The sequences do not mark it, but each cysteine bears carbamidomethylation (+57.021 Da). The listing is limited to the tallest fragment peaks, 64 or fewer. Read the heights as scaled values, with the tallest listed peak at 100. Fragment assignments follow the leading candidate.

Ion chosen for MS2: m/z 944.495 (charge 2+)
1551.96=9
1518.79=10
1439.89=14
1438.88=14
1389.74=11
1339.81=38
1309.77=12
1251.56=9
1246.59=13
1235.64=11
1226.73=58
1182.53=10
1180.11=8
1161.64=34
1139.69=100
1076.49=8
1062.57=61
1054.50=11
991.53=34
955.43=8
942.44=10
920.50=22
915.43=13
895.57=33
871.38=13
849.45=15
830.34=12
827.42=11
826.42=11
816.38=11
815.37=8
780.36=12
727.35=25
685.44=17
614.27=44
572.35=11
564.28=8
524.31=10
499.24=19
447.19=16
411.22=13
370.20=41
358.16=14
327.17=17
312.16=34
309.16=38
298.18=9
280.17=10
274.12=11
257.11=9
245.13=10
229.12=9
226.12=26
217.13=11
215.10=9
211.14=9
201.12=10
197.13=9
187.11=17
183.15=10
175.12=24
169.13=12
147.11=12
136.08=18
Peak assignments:
| m/z | ion |
|---|---|
| 147.11 | y1 +K |
| 849.45 | y7 |
| 920.50 | y8 +A |
| 991.53 | y9 +A |
| 1062.57 | y10 +A |
| 1161.64 | y11 +V |
| 1389.74 | y13 +DL |
| 1518.79 | y14 +E |
| 257.11 | b2 +[Formyl]-DL |
| 370.20 | b3 +L |
| 499.24 | b4 +E |
| 614.27 | b5 +D |
| 727.35 | b6 +L |
| 826.42 | b7 +V |
| 229.12 | a2 |
| 358.16 | int(LED) |
| 827.42 | b7 isotope |
Best match: [Formyl]-DLLEDLVAAAFNDAVRK (0.90)
Chemical formula: C83H134N22O28; Theoretical neutral mass: 1886.9738 Da; Explained intensity: 32%; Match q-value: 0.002

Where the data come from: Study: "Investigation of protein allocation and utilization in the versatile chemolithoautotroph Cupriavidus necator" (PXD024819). Organism: Cupriavidus necator H16. The protease here was trypsin. Measured on Q Exactive HF (HCD).